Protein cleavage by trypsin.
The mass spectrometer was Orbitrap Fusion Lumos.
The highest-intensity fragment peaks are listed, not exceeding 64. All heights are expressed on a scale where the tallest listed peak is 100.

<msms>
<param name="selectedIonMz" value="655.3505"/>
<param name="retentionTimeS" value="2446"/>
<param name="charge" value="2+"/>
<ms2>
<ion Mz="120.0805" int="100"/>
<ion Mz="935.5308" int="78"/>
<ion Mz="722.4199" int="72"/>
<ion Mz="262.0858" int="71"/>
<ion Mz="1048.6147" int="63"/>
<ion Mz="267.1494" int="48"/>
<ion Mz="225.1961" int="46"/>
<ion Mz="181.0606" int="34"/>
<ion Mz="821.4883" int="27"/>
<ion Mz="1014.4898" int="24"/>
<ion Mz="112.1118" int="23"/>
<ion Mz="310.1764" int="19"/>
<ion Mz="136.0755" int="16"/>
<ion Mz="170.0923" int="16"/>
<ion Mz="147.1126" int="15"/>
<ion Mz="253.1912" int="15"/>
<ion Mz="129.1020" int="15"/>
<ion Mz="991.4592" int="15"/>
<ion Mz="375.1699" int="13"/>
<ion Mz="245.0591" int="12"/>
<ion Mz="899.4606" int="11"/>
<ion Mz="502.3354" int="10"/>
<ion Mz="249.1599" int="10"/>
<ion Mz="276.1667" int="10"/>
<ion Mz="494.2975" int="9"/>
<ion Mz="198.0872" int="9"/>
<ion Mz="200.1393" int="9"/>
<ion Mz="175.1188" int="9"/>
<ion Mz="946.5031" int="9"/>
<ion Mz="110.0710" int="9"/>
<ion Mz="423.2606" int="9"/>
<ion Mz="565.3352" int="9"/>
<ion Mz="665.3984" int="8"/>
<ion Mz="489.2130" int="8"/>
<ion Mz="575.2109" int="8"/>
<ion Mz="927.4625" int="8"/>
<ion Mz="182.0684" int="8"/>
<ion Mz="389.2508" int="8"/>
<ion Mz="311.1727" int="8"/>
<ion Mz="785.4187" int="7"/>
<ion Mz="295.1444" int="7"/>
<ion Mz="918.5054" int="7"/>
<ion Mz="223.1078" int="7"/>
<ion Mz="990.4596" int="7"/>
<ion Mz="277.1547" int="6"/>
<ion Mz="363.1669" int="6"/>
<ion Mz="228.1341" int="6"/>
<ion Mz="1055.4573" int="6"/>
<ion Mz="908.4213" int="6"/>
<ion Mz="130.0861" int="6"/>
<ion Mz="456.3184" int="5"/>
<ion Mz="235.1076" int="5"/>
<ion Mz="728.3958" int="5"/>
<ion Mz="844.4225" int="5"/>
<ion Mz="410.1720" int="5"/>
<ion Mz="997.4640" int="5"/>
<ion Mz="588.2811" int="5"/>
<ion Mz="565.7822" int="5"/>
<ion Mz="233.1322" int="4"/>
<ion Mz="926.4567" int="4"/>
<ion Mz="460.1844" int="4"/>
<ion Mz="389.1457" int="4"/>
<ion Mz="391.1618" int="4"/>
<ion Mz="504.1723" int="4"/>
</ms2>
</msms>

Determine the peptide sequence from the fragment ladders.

In neutral form, the 2+ precursor at m/z 655.3505 has a mass of 1308.686 Da.

In the y series, reading runs from the C-terminus and begins at water plus a proton (19.018):
y1 175.1188: +156.1010 = R
y2 276.1667: +101.0479 = T
y3 389.2508: +113.0841 = L/I
y4 502.3354: +113.0846 = L/I
y5 665.3984: +163.0630 = Y
y6 722.4199: +57.0215 = G
y7 821.4883: +99.0684 = V
y8 935.5308: +114.0425 = N
y9 1048.6147: +113.0839 = L/I
From the final y ion to the whole peptide (MH+): 261.08 = a gap that may be C(+57.02) + T, or M(+15.99) + N (this step gives no order)

The b ladder begins at 1.007 (a proton) and is read from the N-terminus:
b2 262.0858: +261.0785 = a gap that may be C(+57.02) + T, or M(+15.99) + N (this step gives no order)
b3 375.1699: +113.0841 = L/I
b4 489.2130: +114.0431 = N
b5 588.2811: +99.0681 = V

Partial sequence: <261.0785>LNVGYLLTR. Any L could be I.

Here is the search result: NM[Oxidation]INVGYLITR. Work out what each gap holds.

261.0785 Da is NM[Oxidation], whose residues add up to 261.078.
The whole peptide comes to 1308.686 Da, against 1308.686 measured.

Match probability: 99%
Peak labels: 136.0755 immonium Y, 175.1188 y1, 198.0872 b2-CH4SO, 200.1393 int. IN-CO, 228.1341 int. IN, 245.0591 b2-NH3, 249.1599 int. YL-CO, 262.0858 b2, 276.1667 y2, 277.1547 int. YL, 311.1727 b3-CH4SO, 375.1699 b3, 389.2508 y3, 489.2130 b4, 502.3354 y4, 588.2811 b5, 665.3984 y5, 722.4199 y6, 821.4883 y7, 918.5054 y8-NH3, 935.5308 y8, 1048.6147 y9
Probably co-isolated: FFDNGYAAIYK (2+, m/z 654.82): 147.1126 y1, 295.1444 b2, 310.1764 y2, 410.1720 b3, 423.2606 y3, 494.2975 y4, 565.3352 y5, 728.3958 y6, 785.4187 y7, 899.4606 y8, 1014.4898 y9